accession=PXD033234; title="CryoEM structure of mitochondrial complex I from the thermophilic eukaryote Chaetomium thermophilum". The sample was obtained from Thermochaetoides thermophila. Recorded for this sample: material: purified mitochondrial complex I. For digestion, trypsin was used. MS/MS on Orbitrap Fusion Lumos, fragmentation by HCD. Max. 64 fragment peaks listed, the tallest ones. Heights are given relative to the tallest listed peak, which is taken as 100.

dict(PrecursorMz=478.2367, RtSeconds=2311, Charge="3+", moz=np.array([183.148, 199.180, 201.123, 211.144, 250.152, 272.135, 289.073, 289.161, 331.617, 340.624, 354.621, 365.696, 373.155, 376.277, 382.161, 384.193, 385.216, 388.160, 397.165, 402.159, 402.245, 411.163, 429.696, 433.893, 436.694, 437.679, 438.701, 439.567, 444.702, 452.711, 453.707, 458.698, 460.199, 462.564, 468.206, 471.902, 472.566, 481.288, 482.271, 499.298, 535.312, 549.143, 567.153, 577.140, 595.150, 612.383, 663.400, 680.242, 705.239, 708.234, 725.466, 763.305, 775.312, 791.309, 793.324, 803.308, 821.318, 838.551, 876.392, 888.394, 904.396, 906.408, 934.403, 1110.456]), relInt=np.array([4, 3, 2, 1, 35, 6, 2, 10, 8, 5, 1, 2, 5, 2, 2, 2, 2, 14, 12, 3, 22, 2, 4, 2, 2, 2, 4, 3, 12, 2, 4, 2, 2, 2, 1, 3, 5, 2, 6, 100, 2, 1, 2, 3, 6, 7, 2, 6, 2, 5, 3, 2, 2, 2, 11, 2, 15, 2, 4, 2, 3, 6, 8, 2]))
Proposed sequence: DSC(cam)AHLLIPLNR plus an aluminium ion in place of three protons (+23.958 Da), site not determined
Assignment confidence: probable, 90%
From protein: NADH dehydrogenase [ubiquinone] 1 beta subcomplex subunit 7 (CTHT_0042030, G0SAE9)
Residues: 28-39
Protein's organism: Chaetomium thermophilum
Peak labels: internal IP-CO at 183.148 | internal IP at 211.144 | y4²⁺ at 250.152 | y2-NH3 at 272.135 | b5-H2O²⁺ at 289.073 | y2 at 289.161 | b6²⁺ at 354.621 | y3-NH3 at 385.216 | b7-H2O²⁺ at 402.159 | y3 at 402.245 | b7²⁺ at 411.163 | b8-H2O²⁺ at 458.698 | y4-H2O at 481.288 | y4-NH3 at 482.271 | y4 at 499.298 | a5 at 567.153 | b5-H2O at 577.140 | b5 at 595.150 | y5 at 612.383 | a6 at 680.242 | b6 at 708.234 | y6 at 725.466 | a7 at 793.324 | b7-H2O at 803.308 | b7 at 821.318 | y7 at 838.551 | a8 at 906.408 | b8 at 934.403